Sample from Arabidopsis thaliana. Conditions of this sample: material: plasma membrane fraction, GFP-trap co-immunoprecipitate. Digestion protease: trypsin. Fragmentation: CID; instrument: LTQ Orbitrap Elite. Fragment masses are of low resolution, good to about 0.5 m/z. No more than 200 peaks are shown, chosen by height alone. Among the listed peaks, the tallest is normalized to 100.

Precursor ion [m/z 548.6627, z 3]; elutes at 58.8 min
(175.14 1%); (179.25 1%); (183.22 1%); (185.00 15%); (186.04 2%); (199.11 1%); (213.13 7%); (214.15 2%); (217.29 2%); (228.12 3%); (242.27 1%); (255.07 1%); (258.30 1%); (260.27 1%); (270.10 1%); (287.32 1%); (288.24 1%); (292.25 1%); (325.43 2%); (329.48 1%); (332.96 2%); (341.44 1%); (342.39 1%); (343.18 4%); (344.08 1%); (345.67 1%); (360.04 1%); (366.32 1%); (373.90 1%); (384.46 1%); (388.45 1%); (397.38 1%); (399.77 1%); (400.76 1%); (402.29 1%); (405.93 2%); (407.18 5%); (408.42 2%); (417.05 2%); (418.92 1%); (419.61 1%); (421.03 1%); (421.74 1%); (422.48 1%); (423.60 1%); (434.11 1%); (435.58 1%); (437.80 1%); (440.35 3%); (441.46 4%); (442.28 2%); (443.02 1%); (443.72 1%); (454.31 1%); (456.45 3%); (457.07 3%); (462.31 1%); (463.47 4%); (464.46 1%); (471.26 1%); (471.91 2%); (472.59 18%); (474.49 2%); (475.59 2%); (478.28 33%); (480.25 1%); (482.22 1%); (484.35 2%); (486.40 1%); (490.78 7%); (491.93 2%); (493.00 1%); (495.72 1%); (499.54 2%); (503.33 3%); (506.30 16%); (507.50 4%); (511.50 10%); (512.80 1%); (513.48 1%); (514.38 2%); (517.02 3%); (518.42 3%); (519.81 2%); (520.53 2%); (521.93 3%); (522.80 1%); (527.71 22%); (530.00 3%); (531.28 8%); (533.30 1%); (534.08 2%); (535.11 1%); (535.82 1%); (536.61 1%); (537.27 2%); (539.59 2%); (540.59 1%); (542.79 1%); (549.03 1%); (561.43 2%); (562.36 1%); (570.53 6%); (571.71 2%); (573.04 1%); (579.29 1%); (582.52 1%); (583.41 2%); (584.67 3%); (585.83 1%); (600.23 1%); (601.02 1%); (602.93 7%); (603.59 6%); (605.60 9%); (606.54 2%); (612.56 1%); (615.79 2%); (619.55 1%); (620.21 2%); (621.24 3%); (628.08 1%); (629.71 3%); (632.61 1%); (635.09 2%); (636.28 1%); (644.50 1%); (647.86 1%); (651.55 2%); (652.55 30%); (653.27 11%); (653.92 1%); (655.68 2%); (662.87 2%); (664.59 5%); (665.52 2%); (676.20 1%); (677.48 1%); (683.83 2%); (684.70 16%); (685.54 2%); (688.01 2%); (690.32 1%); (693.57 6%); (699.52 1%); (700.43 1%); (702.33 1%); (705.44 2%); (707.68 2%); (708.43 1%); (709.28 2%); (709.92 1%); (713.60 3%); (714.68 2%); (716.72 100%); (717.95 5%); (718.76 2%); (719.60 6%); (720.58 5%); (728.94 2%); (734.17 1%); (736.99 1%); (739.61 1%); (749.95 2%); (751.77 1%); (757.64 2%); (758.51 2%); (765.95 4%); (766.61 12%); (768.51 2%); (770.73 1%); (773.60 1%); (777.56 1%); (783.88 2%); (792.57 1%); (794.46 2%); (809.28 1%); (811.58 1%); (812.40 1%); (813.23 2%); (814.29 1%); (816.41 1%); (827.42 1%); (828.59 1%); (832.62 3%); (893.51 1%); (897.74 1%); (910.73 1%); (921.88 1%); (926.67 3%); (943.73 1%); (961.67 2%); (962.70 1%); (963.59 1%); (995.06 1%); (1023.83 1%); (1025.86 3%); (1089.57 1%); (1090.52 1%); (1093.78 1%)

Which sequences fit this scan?
IVKVDKELNVVM(ox)IK
Match confidence: 0.99

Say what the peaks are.
407.18: y3; 506.30: y4; 832.62: y7; 961.67: y8; 602.93: y10(2+); 652.55: y11(2+); 716.72: y12(2+); 478.28: y12(3+); 765.95: y13(2+); 213.13: b2; 440.35: b4; 463.47: b8(2+); 511.50: b9-H2O(2+); 684.70: b12-NH3(2+); 507.50: y4 iso1; 962.70: y8 iso1

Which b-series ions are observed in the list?
b2, b4 and b8.